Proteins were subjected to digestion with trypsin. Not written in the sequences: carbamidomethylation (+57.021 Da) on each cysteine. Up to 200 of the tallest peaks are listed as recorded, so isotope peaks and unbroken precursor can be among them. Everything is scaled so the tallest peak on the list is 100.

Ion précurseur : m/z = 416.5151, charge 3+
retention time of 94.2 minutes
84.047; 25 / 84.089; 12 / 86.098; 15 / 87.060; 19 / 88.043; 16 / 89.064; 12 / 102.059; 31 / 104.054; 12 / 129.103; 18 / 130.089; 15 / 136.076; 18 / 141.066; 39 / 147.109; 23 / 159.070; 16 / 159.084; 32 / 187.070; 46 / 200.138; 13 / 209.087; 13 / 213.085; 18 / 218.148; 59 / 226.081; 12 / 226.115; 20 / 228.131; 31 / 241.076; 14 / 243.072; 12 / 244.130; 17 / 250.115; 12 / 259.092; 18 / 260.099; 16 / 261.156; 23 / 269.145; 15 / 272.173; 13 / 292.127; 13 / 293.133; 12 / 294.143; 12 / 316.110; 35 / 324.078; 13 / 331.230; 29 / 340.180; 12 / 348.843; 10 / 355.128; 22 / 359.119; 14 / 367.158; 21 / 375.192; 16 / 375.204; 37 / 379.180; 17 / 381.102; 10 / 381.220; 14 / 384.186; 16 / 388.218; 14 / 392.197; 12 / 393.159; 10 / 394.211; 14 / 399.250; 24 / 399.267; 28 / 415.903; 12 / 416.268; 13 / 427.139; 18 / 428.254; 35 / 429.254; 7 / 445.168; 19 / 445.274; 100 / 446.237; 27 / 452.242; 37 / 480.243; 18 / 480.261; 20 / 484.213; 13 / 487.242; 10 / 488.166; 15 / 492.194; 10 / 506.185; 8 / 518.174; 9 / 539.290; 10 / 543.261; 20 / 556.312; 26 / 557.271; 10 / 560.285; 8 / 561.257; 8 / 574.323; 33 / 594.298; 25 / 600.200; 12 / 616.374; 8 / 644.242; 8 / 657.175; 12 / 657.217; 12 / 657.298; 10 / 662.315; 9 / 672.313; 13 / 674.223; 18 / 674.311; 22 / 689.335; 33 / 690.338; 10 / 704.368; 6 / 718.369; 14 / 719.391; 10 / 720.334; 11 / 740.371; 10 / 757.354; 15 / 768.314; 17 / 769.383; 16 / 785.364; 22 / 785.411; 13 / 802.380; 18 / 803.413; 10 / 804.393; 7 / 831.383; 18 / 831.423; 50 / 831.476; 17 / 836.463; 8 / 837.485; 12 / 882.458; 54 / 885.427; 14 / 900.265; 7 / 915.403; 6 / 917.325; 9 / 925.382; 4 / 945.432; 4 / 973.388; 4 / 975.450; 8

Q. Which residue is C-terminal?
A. Lysine (K)

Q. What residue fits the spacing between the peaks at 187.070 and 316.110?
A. The two peaks differ by 129.040; this matches glutamate (E), residue mass 129.043.

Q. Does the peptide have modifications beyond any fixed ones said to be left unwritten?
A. None.

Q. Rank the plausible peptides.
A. GEEENDENLAK
Estimated confidence: 99%

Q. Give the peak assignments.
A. [(86.098, "Imm-L/I"), (130.089, "y_1-NH3"), (147.109, "y_1"), (187.070, "b_2"), (200.138, "y_2-H2O"), (218.148, "y_2"), (316.110, "b_3"), (331.230, "y_3"), (359.119, "internal END"), (427.139, "b_4-H2O"), (428.254, "y_4-NH3"), (429.254, "y_4-NH3 M+1"), (445.274, "y_4"), (556.312, "y_5-H2O"), (574.323, "y_5"), (672.313, "y_6-NH3"), (674.223, "b_6"), (689.335, "y_6"), (690.338, "y_6 M+1"), (785.364, "y_7-H2O"), (900.265, "b_8-NH3"), (915.403, "y_8-NH3"), (917.325, "b_8")]

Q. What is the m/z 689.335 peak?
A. m/z 689.335 is identified as y_6, representing the last 6 residues (DENLAK), charge 1+.